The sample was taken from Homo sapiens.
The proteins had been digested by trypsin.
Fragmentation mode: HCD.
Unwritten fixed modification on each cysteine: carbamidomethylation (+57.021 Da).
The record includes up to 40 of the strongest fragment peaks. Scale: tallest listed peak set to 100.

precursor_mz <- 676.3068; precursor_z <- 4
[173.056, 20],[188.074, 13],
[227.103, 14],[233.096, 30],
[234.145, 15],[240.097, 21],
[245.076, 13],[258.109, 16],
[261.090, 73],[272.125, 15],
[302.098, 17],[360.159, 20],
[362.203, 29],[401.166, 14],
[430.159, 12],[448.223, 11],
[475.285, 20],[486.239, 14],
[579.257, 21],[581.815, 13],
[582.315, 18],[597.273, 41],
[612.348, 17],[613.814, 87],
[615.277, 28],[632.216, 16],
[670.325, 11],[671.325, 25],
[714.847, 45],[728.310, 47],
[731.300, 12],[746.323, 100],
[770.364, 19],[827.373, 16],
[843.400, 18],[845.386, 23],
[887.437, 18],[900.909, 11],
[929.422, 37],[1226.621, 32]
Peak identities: y_2 +SK (234.145), y_4 +GA (362.203), y_5 +L (475.285), y_6 +H (612.348), y_8 +M[Oxidation]Q (887.437), y_11 +PEL (1226.621), y_11 2+ (613.814), y_12 2+ +D (671.325), y_13 2+ +S (714.847), y_15 2+ +EQ (843.400), y_16 2+ +D (900.909), y_17 2+ +G (929.422), b_2 +ME (261.090), b_3 +V (360.159), b_6 +GPT (615.277), b_7 +M (746.323), b_8 +V (845.386), y_11-CH4SO 2+ (581.815), y_14-NH3 2+ (770.364), b_6-H2O (597.273), b_7-H2O (728.310), b_8-H2O (827.373), a_2 (233.096), internal-GD (173.056), internal-PE (227.103), internal-EQ-H2O (240.097), internal-DE (245.076), internal-EQ (258.109), internal-VGD (272.125), internal-GDE (302.098), internal-VGDE (401.166), internal-GDEQ (430.159), internal-PTMVG (486.239), y_11-CH4SO 2+ isotope (582.315)
Potential peptides:
1. MEVGPTMVGDEQSDPELM[Oxidation]QHLGASK [99%]
Mods: oxidation on M18 | Monoisotopic mass: 2701.2034 Da | Precursor error: -1.9 ppm | Matched intensity: 92% | Bonds covered: 15 of 24 | From protein: GTP cyclohydrolase 1 feedback regulatory protein (GCHFR, P30047) | Protein's organism: Homo sapiens | Measured neutral mass: 2701.198 Da | Stretches of unproven order: M1-E2, G4-T6, E11-Q12, P15-L17, M18-Q19, G22-A23, S24-K25